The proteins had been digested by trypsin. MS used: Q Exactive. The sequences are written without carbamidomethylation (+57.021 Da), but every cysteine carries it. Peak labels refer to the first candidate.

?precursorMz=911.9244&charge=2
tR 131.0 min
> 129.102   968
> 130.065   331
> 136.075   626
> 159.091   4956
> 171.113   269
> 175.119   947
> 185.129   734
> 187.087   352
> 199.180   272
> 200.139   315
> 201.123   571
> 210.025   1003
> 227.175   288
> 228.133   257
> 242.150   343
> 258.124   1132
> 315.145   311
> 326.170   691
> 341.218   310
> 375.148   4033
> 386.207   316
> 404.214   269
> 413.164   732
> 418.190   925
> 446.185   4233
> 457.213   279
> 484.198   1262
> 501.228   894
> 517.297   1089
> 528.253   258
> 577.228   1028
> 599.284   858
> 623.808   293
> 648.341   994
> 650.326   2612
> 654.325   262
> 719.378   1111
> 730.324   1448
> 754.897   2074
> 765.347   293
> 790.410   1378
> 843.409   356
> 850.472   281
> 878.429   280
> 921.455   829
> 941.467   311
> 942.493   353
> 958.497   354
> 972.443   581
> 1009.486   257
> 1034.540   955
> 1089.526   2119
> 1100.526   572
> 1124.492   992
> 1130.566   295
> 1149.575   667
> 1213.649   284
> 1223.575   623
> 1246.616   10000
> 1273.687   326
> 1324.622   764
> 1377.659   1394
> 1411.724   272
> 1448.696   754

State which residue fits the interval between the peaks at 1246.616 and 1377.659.
Taking the difference yields 131.043, in agreement with methionine (M), residue mass 131.040.

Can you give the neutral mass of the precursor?
Subtract 1.00728 from the m/z and multiply the result by 2: 1821.834 Da.

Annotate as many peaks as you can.
  129.102 y1-H2O
  159.091 imm. W
  258.124 int. WA
  326.170 int. PDL
  375.148 b3
  386.207 y3-H2O
  404.214 y3
  418.190 a4
  446.185 b4
  457.213 int. MPDL
  517.297 y4
  528.253 int. PDLMA
  577.228 b5
  599.284 int. PDLMAA
  623.808 y11^2+
  648.341 y5
  719.378 y6
  790.410 y7
  921.455 y8
  1034.540 y9
  1149.575 y10
  1246.616 y11
  1377.659 y12
  1448.696 y13

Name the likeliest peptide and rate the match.
GMWAMPDLMAAMLEQK (99%)

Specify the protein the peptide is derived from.
Malate synthase G (glcB, Q9I636), residues 512 to 527.